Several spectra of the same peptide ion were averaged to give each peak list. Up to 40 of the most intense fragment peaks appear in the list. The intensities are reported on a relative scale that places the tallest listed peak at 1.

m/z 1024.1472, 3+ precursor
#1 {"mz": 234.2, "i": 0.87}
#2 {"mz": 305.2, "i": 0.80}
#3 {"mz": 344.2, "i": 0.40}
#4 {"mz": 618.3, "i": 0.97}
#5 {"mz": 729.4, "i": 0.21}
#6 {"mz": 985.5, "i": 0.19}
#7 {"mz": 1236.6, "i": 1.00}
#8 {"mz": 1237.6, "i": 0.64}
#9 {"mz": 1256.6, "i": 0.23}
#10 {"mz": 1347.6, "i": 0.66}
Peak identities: y2+ 234.2; y3+ 305.2; y11+ 1236.6; y11+ isotope 1237.6; b14-H2O+ 1256.6; y12-NH3+ 1347.6
Match: TASLAQEGATSSAVGFN(deam)IQLNDC(cam)DTNVASK
Match probability: 0.30
Competing matches: TASLAQEGATSSAVGFNIQLN(deam)DC(cam)DTNVASK 0.15; TASLAQEGATSSAVGFNIQLNDC(cam)DTN(deam)VASK 0.15; something unlisted 0.40

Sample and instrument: The sample was sourced from Escherichia coli. The spectra were recorded with HCD fragmentation. Low-resolution MS/MS; allow 0.5 m/z on fragment masses.